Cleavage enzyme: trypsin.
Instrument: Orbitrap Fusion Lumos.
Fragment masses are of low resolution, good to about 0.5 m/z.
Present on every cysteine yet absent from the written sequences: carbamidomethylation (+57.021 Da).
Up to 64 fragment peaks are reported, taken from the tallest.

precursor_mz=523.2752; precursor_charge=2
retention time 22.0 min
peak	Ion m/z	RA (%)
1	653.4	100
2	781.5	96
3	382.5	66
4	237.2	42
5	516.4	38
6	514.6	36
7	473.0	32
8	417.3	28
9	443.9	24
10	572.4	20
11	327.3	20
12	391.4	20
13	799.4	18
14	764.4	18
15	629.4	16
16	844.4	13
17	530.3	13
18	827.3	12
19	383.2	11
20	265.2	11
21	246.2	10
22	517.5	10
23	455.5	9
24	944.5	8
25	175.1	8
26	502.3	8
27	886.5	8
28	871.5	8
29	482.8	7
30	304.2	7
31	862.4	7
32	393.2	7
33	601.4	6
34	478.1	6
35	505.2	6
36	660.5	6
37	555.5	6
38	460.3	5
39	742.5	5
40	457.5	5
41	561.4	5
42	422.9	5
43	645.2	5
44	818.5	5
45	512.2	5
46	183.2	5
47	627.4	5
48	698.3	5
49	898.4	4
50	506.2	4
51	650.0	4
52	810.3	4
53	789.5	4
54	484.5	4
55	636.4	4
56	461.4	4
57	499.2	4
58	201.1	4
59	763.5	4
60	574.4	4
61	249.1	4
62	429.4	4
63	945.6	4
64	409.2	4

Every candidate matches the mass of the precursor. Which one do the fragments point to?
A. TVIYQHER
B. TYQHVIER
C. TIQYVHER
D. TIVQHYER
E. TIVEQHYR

Result: B, TYQHVIER. Count the b and y ions that match: 8 for A, 16 for B, 7 for C, 6 for D and 4 for E.

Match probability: 0.99
Assigned peaks: 175.1 [y1]; 304.2 [y2]; 417.3 [y3]; 516.4 [y4]; 653.4 [y5]; 327.3 [y5²⁺]; 781.5 [y6]; 391.4 [y6²⁺]; 944.5 [y7]; 473.0 [y7²⁺]; 265.2 [b2]; 393.2 [b3]; 530.3 [b4]; 629.4 [b5]; 742.5 [b6]; 871.5 [b7]; 636.4 [y5-NH3]; 763.5 [y6-H2O]; 764.4 [y6-NH3]; 382.5 [y6-H2O²⁺]; 512.2 [b4-H2O]; 237.2 [a2]; 601.4 [a5]; 514.6 [p-H2O²⁺]; 517.5 [y4+i]; 945.6 [y7+i]